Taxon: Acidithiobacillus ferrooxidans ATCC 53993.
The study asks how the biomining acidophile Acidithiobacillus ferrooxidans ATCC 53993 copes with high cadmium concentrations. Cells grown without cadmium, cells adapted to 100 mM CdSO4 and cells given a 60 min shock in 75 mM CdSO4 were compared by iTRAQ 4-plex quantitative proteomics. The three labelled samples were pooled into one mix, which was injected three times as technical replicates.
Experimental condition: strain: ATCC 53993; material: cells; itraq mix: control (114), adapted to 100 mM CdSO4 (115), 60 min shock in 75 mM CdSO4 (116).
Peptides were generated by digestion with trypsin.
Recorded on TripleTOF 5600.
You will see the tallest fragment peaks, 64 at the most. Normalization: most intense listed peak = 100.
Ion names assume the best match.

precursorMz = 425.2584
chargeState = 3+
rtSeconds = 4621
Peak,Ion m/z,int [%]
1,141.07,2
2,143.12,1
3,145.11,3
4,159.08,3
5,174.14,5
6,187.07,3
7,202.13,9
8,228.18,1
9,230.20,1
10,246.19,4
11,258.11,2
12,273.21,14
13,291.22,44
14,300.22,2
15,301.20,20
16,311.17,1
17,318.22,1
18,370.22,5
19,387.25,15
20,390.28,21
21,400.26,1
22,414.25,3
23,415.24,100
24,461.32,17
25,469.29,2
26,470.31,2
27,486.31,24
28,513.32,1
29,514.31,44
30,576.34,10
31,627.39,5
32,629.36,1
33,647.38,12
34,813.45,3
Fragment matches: 291.22 -> y1 +K[+144.1021], 390.28 -> y2 +V, 461.32 -> y3 +A, 576.34 -> y4 +D, 647.38 -> y5 +A, 202.13 -> b1 +[+144.1021]-G, 301.20 -> b2 +V, 415.24 -> b3 +N, 514.31 -> b4 +V, 627.39 -> b5 +L, 813.45 -> b7 +AD, 629.36 -> y5-18, 174.14 -> a1, 273.21 -> a2, 387.25 -> a3, 486.31 -> a4
Assignment: [+144.1021]-GVNVLADAVK[+144.1021] - 99%
Modifications: an iTRAQ 4-plex tag on the N-terminus and an iTRAQ 4-plex tag on K10 | Chemical formula: C51[13C]6H100N14[15N]2O16 | Precursor error: -8.7 ppm | Bond coverage: 9 of 9 | From protein: Chaperonin GroEL (groEL, B5EN19) | Neutral mass: 1272.753 Da | Order not fixed by the main ion series: none